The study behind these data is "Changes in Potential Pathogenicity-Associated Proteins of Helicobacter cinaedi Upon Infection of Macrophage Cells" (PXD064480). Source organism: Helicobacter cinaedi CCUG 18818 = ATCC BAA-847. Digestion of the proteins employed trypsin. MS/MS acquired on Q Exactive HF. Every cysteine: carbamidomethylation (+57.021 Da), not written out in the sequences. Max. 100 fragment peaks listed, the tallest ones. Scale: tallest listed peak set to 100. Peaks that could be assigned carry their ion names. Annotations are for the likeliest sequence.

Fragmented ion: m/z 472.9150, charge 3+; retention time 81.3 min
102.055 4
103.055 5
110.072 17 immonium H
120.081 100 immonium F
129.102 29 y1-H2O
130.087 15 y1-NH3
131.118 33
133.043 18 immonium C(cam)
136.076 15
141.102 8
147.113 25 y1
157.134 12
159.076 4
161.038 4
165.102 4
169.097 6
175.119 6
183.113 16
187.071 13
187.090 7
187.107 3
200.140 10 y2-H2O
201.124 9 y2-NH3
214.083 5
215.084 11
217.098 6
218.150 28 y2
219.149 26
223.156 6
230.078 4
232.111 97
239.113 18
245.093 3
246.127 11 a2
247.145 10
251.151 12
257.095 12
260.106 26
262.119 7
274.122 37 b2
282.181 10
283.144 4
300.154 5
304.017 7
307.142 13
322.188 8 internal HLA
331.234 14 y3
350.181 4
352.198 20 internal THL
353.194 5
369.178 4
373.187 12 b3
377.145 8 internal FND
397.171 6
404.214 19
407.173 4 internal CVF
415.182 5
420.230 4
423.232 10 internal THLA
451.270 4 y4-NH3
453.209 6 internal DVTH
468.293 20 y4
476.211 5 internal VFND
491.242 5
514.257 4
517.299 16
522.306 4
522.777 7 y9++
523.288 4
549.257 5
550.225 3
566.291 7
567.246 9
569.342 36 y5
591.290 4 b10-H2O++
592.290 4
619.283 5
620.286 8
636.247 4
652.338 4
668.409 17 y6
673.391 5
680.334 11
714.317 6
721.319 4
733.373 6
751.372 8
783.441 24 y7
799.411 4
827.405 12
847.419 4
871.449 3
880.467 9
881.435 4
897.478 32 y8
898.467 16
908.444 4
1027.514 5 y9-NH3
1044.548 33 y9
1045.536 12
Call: ICVFNDVTHLAK
Reliability: very strong, 99%
Alternatives: none
PTMs: only the fixed ones
Chemical formula: C63H101N17O18S
Calculated mass: 1415.7231 Da
Matched intensity: 46%
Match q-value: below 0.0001
Protein: Alanine racemase (alr, A0AAI8MM33)
Species: Helicobacter cinaedi